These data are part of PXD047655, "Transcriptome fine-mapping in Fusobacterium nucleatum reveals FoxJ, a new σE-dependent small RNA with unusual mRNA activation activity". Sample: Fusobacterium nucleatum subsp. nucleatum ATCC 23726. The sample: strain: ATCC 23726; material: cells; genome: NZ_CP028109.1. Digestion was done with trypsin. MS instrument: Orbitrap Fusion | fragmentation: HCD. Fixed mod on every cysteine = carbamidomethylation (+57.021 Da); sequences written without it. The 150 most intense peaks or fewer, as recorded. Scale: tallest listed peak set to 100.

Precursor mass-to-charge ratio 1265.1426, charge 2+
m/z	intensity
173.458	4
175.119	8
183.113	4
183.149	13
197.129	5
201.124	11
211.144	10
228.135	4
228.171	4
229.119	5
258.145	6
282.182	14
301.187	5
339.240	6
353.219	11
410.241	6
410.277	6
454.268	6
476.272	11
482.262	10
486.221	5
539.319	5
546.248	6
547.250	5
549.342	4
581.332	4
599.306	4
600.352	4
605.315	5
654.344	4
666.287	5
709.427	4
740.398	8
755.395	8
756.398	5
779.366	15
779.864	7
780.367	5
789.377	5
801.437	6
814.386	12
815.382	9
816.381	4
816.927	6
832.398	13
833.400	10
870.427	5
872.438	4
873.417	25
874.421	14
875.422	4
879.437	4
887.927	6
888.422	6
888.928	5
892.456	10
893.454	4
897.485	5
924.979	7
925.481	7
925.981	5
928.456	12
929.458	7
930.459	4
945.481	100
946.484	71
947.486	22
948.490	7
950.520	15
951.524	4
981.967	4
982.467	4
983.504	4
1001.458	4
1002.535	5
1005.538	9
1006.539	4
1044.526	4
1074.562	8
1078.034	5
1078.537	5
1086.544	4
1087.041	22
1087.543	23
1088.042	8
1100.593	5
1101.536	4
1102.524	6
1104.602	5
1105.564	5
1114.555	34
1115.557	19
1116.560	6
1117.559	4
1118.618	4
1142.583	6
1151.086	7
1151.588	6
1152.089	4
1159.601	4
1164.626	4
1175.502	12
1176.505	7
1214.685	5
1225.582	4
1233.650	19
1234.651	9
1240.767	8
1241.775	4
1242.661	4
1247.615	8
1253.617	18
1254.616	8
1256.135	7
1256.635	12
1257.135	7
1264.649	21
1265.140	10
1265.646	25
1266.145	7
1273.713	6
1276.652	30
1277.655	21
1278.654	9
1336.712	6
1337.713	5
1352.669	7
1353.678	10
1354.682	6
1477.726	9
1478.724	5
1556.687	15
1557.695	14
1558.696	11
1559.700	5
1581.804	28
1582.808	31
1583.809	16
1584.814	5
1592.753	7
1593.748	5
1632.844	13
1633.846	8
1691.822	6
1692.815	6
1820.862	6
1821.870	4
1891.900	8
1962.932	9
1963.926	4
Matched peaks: 476.272 is y4 | 605.315 is y5 | 801.437 is y7 | 1104.602 is y9 | 1233.650 is y10 | 1477.726 is y12 | 1592.753 is y13 | 1691.822 is y14 | 1820.862 is y15 | 1891.900 is y16 | 1962.932 is y17 | 981.967 is y17^2 | 1087.041 is y19^2 | 1151.086 is y20^2 | 229.119 is b2 | 454.268 is b4 | 709.427 is b7 | 1078.034 is b19^2 | 258.145 is y2-H2O | 1142.583 is y20-NH3^2 | 549.342 is b5-H2O | 201.124 is a2 | 1256.135 is p-H2O^2 | 1265.140 is p^2 | 282.182 is internal-PIA | 339.240 is internal-KPI | 353.219 is internal-PIAA | 410.277 is internal-KPIA | 482.262 is internal-PIAAE | 581.332 is internal-PIAAEV | 982.467 is y17^2 isotope | 1078.537 is b19^2 isotope | 1087.543 is y19^2 isotope | 1088.042 is y19^2 2nd isotope | 1151.588 is y20^2 isotope | 1152.089 is y20^2 2nd isotope | 1234.651 is y10 isotope | 1256.635 is p-H2O^2 isotope | 1257.135 is p-H2O^2 2nd isotope | 1265.646 is p^2 isotope | 1266.145 is p^2 2nd isotope | 1478.724 is y12 isotope | 1593.748 is y13 isotope | 1692.815 is y14 isotope | 1821.870 is y15 isotope | 1963.926 is y17 isotope
Candidate: EVKPIAAEVDEN(deam)ERFPVETVEK
Reliability: 98%
PTMs: deamidation on N12 | Formula: C111H177N27O40 | Precursor mass error: +2.4 ppm | Matched intensity: 26% | Backbone bonds with an ion: 15 of 21 | From protein: Acyl-CoA dehydrogenase, C-terminal domain protein (bcd2, D5RDU9) | Position in protein: 23-44 | Protein's organism: Fusobacterium nucleatum | Residues whose order the peaks leave open: E1-V2, E11-N12, R14-F15, P16-V17, V20-K22